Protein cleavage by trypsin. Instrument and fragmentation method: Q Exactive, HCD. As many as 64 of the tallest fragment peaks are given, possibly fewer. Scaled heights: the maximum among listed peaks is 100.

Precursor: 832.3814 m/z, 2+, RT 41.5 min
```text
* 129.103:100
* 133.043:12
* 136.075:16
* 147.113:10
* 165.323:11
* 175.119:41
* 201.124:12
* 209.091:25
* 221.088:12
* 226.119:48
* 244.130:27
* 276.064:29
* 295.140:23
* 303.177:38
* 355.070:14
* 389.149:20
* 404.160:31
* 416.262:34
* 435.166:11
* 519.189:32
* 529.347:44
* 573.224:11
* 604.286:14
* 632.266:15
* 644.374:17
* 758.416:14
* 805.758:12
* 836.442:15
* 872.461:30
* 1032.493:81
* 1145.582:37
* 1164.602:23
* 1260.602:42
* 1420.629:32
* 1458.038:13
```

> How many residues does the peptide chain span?
Number of residues: 13.

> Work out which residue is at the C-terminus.
Arginine, written R.

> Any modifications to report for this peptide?
Yes, the peptide bears carbamidomethylation on C3 and carbamidomethylation on C6.

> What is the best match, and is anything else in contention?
{"DKC[Carbamidomethyl]DIC[Carbamidomethyl]NNDIIQR": "confident"}

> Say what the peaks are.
[(133.043, "C(cam) immonium"), (175.119, "y(1)"), (226.119, "b(2)-H2O"), (244.130, "b(2)"), (276.064, "C[Carbamidomethyl]D internal"), (303.177, "y(2)"), (389.149, "C[Carbamidomethyl]DI internal"), (404.160, "b(3)"), (416.262, "y(3)"), (519.189, "b(4)"), (529.347, "y(4)"), (632.266, "b(5)"), (644.374, "y(5)"), (758.416, "y(6)"), (872.461, "y(7)"), (1032.493, "y(8)"), (1145.582, "y(9)"), (1260.602, "y(10)"), (1420.629, "y(11)")]

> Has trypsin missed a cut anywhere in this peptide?
1 found, after K2.

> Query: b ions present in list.
b2, b3, b4 and b5.

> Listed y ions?
y1, y2, y3, y4, y5, y6, y7, y8, y9, y10 and y11.